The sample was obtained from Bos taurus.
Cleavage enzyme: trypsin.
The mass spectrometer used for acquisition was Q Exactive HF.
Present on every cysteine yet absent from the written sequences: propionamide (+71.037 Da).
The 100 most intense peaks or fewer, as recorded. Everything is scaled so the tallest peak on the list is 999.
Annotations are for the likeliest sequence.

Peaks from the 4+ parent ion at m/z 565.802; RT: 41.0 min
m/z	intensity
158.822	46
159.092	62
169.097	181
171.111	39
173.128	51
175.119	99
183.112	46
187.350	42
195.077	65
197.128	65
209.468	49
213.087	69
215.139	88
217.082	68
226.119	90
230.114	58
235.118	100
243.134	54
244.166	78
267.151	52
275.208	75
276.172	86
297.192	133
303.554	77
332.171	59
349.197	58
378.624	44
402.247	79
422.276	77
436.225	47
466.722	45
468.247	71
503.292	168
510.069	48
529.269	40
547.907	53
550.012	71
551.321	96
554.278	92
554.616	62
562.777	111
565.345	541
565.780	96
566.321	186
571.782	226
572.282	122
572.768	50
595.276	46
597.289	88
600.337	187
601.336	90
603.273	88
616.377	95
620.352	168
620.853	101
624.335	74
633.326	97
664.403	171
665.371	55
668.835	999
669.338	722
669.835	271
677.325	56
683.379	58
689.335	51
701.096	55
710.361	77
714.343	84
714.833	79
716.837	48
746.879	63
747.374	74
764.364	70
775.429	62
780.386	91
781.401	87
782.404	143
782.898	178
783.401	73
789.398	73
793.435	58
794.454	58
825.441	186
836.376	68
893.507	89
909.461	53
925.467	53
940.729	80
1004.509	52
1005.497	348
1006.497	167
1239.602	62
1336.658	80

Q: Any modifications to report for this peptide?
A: Nope.

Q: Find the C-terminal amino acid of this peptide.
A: Arginine, R.

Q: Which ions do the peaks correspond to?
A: y_1+ +R at 175.119, y_2+ +T at 276.172, y_5+ +LEF at 665.371, y_6+ +D at 780.386, y_8+ +PQ at 1005.497, y_9++ +H at 571.782, y_10+ +P at 1239.602, y_11+ +P at 1336.658, y_11++ at 668.835, y_13++ +GV at 746.879, y_14++ +A at 782.404, y_15+++ +P at 554.278, b_6+ at 600.337, b_7++ +P at 349.197, b_9+ +AG at 825.441, y_9-H2O++ at 562.777, b_16-H2O++ at 789.398, internal PAG at 226.119, internal PPH at 332.171, y_15+++ iso1 at 554.616, y_9++ iso1 at 572.282, b_6+ iso1 at 601.336, y_11++ iso1 at 669.338, y_11++ iso2 at 669.835, y_13++ iso1 at 747.374, y_8+ iso1 at 1006.497

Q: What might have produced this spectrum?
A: VKATEAPAGVPPHPQDLEFTR (90%)

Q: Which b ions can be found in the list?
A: b6, b7 and b9.

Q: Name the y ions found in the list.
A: y1, y2, y5, y6, y8, y9, y10, y11, y13, y14 and y15.

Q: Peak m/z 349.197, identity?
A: The identity of the m/z 349.197 peak is b_7++: the first 7 residues (VKATEAP), charge 2+.

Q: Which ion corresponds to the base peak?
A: Peak m/z 668.835 -> y_11++: the last 11 residues (PPHPQDLEFTR), charge 2+.